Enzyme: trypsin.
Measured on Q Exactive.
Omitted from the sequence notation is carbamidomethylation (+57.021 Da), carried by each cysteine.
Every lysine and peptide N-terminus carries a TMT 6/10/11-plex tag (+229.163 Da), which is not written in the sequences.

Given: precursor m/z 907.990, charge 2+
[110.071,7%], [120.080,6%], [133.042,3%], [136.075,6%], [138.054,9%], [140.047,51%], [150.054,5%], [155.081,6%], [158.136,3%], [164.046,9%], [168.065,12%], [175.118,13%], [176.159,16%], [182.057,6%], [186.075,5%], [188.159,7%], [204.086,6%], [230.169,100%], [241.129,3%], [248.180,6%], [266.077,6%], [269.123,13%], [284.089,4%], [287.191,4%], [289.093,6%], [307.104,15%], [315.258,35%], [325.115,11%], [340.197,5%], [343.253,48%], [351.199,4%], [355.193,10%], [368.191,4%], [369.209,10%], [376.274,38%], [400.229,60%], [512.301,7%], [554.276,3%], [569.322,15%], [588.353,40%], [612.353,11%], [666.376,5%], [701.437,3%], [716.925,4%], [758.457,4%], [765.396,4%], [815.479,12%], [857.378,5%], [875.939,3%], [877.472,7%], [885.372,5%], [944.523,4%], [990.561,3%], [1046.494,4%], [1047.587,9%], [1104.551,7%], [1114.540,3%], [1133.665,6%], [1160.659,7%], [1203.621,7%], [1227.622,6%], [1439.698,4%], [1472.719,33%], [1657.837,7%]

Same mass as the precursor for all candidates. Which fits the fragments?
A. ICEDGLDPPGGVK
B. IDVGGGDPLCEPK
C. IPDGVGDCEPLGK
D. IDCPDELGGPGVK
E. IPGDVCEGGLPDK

IPGDVCEGGLPDK, labeled E. Matched b and y ions by option: 4 for A, 4 for B, 7 for C, 4 for D and 14 for E.

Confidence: very high
Fragment annotation: 376.274 is y1+, 588.353 is y3+, 701.437 is y4+, 758.457 is y5+, 815.479 is y6+, 944.523 is y7+, 1104.551 is y8+, 1203.621 is y9+, 1472.719 is y12+, 343.253 is b1+, 612.353 is b4+, 1114.540 is b9+, 1227.622 is b10+, 1439.698 is b12+, 315.258 is a1+, 133.042 is C(cam) immonium, 230.169 is intact tag